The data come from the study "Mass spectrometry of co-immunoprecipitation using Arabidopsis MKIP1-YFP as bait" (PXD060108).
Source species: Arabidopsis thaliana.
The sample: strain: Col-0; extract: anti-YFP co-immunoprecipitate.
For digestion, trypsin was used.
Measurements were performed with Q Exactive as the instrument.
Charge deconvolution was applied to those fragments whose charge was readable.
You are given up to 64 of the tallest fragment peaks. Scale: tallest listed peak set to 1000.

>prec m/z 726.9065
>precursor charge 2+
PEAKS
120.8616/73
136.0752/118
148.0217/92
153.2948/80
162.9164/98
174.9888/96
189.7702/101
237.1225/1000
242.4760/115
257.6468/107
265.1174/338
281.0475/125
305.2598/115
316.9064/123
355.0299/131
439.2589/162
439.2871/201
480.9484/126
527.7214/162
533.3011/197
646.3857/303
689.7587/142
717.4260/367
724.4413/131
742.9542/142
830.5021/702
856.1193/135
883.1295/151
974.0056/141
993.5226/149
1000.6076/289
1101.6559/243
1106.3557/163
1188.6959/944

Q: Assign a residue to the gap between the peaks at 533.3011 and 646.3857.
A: Here the gap is 113.0846, a match for leucine or isoleucine (L/I) with its residue mass of 113.0841.

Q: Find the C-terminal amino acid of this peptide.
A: Arginine (R).

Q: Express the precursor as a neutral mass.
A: The calculation (m/z − 1.00728) × 2 returns 1451.798 Da.

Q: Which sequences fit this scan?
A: TYSTGLLALSLASR (0.99)

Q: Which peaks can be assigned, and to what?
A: {"y(5)": 533.30, "y(6)": 646.39, "y(7)": 717.43, "y(8)": 830.50, "y(10)": 1000.61, "y(11)": 1101.66, "y(12)": 1188.70, "b(2)": 265.12, "a(2)": 237.12, "Y immonium": 136.08}

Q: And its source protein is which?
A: DDB1- and CUL4-associated factor homolog 1 (DCAF1, Q9M086), residues 192 to 205 (shared; other genes: 1).

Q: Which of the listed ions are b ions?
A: b2.

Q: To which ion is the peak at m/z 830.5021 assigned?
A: At m/z 830.5021 the ion is y(8), which denotes the last 8 residues (LALSLASR), charge 1+.

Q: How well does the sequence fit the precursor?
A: Since the calculated m/z is 726.9065, the error works out to 0.0 ppm.